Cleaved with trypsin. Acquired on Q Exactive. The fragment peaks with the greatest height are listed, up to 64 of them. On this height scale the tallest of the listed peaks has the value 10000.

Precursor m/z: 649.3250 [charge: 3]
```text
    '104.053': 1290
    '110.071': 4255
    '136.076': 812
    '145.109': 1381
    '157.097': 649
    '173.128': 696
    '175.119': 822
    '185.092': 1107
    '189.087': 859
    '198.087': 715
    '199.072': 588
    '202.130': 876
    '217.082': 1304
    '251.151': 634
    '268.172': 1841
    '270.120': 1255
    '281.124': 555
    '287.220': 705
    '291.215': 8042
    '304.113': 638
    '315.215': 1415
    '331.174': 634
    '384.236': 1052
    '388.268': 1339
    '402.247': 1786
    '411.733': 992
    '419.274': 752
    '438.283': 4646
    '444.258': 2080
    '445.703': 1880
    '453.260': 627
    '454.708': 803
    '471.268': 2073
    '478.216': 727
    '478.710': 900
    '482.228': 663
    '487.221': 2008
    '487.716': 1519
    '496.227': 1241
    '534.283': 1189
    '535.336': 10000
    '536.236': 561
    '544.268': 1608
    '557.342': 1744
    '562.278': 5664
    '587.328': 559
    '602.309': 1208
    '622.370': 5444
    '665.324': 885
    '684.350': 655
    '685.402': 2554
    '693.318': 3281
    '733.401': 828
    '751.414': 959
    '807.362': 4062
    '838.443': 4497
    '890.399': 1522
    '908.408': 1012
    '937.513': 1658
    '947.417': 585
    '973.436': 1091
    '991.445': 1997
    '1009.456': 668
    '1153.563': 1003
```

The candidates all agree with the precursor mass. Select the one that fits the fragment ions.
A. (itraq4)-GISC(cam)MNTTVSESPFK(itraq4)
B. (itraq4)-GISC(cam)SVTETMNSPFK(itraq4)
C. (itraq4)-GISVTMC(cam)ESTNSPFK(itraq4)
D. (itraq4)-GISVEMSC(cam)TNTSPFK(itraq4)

(itraq4)-GISC(cam)MNTTVSESPFK(itraq4), candidate A. Compare the matched b and y ions: 16 for A, 9 for B, 9 for C and 8 for D.

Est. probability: 99%
Identified fragments: 291.215 y(1)+, 438.283 y(2)+, 535.336 y(3)+, 268.172 y(3)++, 622.370 y(4)+, 751.414 y(5)+, 838.443 y(6)+, 937.513 y(7)+, 202.130 b(1)+, 315.215 b(2)+, 402.247 b(3)+, 562.278 b(4)+, 693.318 b(5)+, 807.362 b(6)+, 908.408 b(7)+, 1009.456 b(8)+, 733.401 y(5)-H2O+, 384.236 b(3)-H2O+, 544.268 b(4)-H2O+, 890.399 b(7)-H2O+, 991.445 b(8)-H2O+, 287.220 a(2)+, 534.283 a(4)+, 665.324 a(5)+, 157.097 internal-SP-CO, 185.092 internal-SP, 189.087 internal-SE-CO, 199.072 internal-SE-H2O, 217.082 internal-SE, 304.113 internal-SES, 104.053 imm(M), 145.109 cleaved tag